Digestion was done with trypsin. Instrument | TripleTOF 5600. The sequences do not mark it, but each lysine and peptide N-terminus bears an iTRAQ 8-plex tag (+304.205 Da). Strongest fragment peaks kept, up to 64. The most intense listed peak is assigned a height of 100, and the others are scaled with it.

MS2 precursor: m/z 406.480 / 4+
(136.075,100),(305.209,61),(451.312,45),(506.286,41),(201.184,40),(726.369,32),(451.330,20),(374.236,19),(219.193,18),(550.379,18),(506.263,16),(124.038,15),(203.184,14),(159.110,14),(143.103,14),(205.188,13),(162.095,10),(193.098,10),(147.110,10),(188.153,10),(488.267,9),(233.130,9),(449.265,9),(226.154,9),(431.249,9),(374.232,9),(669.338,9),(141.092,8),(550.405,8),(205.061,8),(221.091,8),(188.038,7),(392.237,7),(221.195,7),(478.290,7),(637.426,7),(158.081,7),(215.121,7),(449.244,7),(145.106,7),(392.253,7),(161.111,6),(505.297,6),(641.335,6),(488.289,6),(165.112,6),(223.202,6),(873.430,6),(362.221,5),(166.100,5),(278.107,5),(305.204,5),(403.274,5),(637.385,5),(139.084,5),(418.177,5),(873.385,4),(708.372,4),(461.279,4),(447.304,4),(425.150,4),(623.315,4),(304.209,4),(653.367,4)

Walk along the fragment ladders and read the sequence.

In neutral form, the 4+ precursor at m/z 406.480 has a mass of 1621.891 Da.

For the y series, read from the C-terminus and start from water plus a proton (19.018):
y1 451.312: +432.294 = K(+304.21)
y2 550.379: +99.067 = V
y3 637.426: +87.047 = S
Mass difference, last y ion to MH+: 985.47 = a stretch that the mass alone does not identify

b series, read from the N-terminus, beginning at a proton (1.007):
b1 392.237: +391.230 = S with the terminal +304.21
b2 449.265: +57.028 = G
b3 506.286: +57.021 = G
b4 669.338: +163.052 = Y
b5 726.369: +57.031 = G

Joining the ladders at b 726.369 and y 637.426: 260.11 = a gap consistent with L/I + M(+15.99), or P + Y

So far the sequence reads SGGYG{260.11}SVK, with masses in place of the unread parts.

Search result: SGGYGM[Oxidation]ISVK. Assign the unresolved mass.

Gap 260.11 -> M[Oxidation]I (260.119)
Whole peptide: calculated 1621.896 Da, measured 1621.891.

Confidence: near certain
Annotated peaks: 136.08 Y immonium | 226.15 y1 2+ | 278.11 internal-GGY | 305.21 whole tag | 392.24 b1 | 425.15 internal-GYGM[Oxidation] | 431.25 b2-H2O | 449.27 b2 | 451.31 y1 | 478.29 a3 | 488.27 b3-H2O | 506.29 b3 | 550.38 y2 | 637.43 y3 | 669.34 b4 | 708.37 b5-H2O | 726.37 b5 | 873.43 b6